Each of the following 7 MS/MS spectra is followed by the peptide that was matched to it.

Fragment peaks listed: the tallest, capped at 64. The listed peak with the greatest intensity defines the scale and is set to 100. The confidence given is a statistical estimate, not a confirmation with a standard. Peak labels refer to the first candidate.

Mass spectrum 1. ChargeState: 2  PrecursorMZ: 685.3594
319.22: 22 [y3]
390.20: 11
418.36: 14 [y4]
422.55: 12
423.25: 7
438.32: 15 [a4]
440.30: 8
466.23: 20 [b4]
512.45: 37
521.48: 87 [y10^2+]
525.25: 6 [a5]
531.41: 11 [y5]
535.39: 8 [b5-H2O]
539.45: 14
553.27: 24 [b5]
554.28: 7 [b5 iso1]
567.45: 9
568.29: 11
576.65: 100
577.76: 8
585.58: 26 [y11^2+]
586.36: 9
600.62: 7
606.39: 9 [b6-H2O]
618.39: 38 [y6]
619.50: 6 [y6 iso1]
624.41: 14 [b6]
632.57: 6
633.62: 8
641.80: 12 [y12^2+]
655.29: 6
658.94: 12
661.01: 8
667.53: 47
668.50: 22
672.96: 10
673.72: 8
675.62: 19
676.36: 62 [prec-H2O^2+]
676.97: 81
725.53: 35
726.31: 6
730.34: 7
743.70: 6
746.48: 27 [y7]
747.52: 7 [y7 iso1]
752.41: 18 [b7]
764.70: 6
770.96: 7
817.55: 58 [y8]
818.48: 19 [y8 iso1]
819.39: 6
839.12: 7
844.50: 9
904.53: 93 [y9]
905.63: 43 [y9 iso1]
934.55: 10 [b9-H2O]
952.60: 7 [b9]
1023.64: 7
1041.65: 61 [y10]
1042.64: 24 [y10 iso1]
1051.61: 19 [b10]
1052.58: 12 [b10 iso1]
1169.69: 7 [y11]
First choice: SLQHSAQSLVSGR
Estimated probability: 99%
Modified residues: none
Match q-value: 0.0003
From protein: Uncharacterized protein (CHLRE_06g281050v5, A8J216)

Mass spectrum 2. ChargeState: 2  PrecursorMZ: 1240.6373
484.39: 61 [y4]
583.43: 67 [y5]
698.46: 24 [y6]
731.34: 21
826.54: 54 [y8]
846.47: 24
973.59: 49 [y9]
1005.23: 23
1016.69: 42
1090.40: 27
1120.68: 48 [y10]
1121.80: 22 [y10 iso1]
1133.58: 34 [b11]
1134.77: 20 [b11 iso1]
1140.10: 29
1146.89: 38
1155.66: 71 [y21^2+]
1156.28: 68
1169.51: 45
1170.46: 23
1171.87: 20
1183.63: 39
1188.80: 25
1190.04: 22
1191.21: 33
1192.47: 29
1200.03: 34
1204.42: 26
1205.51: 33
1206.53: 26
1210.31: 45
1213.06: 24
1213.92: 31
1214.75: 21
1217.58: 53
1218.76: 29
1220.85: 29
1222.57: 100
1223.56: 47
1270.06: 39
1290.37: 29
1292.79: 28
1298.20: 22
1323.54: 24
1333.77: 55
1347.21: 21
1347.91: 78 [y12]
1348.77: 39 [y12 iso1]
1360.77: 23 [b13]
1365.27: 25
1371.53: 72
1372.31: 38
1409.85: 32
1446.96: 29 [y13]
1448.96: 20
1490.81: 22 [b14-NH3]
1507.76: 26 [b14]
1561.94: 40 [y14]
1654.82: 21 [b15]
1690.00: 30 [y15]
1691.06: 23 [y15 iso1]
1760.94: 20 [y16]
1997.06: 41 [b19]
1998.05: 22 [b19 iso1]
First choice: GLPYTSTAQDVLNFFGADVPIVR
Estimated probability: 99%
Modified residues: none
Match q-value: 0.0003
From protein: RRM domain-containing protein (CHLRE_14g628100v5, A0A2K3CYH8)

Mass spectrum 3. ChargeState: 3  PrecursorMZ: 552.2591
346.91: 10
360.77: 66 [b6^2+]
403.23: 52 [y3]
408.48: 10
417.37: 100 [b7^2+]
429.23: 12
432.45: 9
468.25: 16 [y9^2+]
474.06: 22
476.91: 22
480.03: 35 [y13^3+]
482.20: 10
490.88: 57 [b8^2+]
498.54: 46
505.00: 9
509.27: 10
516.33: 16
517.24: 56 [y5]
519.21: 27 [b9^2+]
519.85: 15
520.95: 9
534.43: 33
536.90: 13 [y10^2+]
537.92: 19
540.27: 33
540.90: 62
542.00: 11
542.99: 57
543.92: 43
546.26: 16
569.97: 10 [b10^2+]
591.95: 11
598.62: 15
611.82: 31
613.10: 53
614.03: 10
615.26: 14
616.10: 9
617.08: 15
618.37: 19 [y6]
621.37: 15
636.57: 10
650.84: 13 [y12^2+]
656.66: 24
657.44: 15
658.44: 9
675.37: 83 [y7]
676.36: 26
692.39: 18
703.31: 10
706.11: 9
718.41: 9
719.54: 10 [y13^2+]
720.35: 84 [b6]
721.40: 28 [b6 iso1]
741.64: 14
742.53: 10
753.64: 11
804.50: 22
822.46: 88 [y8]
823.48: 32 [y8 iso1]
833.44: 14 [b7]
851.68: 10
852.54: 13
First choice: C[Carbamidomethyl]GHVEHIFGTGGVER
Estimated probability: 99%
Modified residues: carbamidomethylation on C1
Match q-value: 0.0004
From protein: Uncharacterized protein (CHLRE_10g427050v5, A0A2K3D9L0)

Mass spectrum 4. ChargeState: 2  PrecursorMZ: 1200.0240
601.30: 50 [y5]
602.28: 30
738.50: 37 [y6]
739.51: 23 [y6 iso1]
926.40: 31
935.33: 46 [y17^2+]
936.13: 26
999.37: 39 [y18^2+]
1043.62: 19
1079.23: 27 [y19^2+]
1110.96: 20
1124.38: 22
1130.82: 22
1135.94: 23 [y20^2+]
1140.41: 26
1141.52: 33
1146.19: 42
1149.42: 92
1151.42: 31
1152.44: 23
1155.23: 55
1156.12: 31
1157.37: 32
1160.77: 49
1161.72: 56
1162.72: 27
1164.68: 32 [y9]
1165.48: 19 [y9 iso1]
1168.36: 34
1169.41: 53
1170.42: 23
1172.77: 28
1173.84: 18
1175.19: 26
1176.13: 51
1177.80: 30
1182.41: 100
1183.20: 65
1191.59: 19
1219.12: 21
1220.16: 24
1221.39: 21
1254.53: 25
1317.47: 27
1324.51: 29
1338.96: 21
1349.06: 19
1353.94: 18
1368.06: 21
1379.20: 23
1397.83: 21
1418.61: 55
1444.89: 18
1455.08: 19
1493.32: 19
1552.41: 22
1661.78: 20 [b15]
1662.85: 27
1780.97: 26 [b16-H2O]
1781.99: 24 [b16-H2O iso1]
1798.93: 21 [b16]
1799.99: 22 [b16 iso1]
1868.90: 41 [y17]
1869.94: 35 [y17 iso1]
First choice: EIC[Carbamidomethyl]KPGGGSTFTC[Carbamidomethyl]HEHPNTNR
Estimated probability: 90%
Modified residues: carbamidomethylation on C3 and carbamidomethylation on C13
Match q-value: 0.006
From protein: Uncharacterized protein (CHLRE_09g391282v5, A0A2K3DE62)

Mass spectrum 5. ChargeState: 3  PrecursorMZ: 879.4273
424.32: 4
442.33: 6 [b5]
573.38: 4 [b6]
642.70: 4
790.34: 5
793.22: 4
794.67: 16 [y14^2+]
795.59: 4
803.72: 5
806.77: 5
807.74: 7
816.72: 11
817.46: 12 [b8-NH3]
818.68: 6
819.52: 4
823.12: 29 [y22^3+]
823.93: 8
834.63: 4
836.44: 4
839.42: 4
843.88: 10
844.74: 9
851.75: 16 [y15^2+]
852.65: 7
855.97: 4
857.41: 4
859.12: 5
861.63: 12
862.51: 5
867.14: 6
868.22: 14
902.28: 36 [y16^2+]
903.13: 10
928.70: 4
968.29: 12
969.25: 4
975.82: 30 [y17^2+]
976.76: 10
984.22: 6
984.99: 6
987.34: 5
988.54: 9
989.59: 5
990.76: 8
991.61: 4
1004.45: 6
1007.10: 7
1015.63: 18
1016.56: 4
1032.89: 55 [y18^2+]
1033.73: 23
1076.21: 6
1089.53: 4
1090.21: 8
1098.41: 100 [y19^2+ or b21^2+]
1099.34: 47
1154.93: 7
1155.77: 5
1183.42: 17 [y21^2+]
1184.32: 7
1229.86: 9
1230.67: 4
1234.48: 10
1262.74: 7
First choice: GLTGIMNFTNPGAVSHNEILEMYK
Estimated probability: 90%
Modified residues: none
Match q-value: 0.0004
From protein: NAD-dependent epimerase/dehydratase (EZY22, A2PZD2)

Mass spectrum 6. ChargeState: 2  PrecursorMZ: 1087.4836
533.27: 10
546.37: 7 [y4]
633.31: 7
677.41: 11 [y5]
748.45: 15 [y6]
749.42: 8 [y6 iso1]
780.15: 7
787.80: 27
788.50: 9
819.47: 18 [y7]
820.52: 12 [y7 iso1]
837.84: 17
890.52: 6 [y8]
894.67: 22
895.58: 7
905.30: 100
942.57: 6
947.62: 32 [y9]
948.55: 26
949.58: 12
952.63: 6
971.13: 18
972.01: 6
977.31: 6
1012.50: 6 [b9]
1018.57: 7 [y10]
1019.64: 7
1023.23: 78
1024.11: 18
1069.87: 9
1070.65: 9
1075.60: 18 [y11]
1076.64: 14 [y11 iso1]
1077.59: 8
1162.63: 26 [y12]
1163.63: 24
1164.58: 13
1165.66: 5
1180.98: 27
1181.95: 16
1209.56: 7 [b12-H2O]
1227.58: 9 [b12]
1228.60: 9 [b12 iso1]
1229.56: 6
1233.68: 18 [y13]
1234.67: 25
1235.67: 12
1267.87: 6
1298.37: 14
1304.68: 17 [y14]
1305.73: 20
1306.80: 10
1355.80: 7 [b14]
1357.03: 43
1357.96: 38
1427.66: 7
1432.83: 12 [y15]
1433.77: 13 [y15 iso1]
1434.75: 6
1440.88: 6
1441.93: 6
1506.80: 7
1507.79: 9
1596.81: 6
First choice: MC[Carbamidomethyl]VSTYQAASGAGAAAMEELR
Estimated probability: 99%
Modified residues: carbamidomethylation on C2
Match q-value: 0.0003
From protein: aspartate-semialdehyde dehydrogenase (CHLRE_09g389689v5, A8J173)

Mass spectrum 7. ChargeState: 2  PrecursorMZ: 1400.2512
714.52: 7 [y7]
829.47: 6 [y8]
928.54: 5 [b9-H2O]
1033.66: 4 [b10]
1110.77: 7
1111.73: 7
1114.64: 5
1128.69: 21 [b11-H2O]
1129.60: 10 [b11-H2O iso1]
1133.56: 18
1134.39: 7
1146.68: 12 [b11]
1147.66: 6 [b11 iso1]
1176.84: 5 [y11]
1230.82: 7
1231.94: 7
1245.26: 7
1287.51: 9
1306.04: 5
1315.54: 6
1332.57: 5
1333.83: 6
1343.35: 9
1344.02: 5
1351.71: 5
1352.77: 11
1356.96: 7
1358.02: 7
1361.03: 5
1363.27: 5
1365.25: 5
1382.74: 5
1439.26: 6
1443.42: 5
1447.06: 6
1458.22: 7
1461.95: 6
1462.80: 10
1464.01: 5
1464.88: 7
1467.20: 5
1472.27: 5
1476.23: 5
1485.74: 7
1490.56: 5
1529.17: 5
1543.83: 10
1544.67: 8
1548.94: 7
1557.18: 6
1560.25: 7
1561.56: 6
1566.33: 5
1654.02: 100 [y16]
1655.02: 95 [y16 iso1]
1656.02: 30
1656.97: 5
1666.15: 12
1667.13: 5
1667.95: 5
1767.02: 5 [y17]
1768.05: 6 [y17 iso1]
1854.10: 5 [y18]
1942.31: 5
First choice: LADSPYVLSSIPPVALALYDPALSAQK
Estimated probability: 90%
Modified residues: none
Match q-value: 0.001
From protein: NAD-dependent epimerase/dehydratase domain-containing protein (CHLRE_14g628500v5, A0A2K3CYJ2)

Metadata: Origin (species): Chlamydomonas reinhardtii. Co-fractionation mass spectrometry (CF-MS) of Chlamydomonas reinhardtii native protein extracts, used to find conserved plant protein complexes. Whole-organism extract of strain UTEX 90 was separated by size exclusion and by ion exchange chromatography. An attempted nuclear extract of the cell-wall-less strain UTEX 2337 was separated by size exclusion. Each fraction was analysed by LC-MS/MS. Experimental condition: run type: fraction series; strain: UTEX 2337 (cell wall-less); material: whole cells; extract: nuclear extract (CelLytic PN kit); method: size exclusion fractionation (BioSep-SEC-s4000), Orbitrap Fusion; fraction: 34. The protease used was trypsin. Low-resolution MS/MS; allow 0.5 m/z on fragment masses.